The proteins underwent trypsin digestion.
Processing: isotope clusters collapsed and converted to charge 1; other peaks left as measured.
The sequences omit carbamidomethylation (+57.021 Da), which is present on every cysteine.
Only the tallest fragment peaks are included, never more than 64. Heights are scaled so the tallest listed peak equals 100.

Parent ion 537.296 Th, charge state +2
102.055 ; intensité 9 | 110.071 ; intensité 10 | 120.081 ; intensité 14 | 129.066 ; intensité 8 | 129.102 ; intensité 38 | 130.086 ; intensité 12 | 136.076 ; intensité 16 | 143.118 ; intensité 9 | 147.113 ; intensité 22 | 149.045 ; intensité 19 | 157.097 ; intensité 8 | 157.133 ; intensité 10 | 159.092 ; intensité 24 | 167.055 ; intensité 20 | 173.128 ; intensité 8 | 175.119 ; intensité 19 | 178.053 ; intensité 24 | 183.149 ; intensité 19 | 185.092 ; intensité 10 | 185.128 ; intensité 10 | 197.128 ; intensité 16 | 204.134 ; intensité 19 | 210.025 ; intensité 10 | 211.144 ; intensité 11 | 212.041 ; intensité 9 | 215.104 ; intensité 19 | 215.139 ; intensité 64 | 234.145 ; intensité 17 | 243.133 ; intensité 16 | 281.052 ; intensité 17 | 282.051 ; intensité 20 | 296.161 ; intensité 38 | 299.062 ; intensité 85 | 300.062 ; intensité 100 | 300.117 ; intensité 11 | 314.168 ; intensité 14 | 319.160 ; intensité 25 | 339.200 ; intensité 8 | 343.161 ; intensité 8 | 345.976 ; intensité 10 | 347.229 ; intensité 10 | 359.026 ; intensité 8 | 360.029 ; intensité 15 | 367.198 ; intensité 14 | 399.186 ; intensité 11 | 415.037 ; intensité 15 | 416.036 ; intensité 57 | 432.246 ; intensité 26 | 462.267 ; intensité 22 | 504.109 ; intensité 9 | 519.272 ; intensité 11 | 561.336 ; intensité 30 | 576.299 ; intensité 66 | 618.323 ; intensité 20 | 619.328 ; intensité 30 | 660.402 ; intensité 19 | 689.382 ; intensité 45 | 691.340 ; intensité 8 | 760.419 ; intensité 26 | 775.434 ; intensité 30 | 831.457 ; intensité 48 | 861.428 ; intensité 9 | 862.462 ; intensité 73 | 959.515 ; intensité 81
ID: EIAALGGDISK [confident]
Modified residues: none | Molecular formula: C46H80N12O17 | Monoisotopic mass: 1072.5764 Da | Intensity explained: 30% | Bond coverage: 8 of 10 | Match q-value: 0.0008 | Order not shown by the fragments: E1-I2, G7-D8
Annotation: 102.055 is a1 | 129.102 is y1-H2O | 130.086 is y1-NH3 | 147.113 is y1 | 215.139 is a2 | 234.145 is y2 | 243.133 is b2 | 296.161 is b3-H2O | 314.168 is b3 | 343.161 is internal-LGGD | 347.229 is y3 | 367.198 is b4-H2O | 519.272 is y5 | 576.299 is y6 | 689.382 is y7 | 760.419 is y8 | 831.457 is y9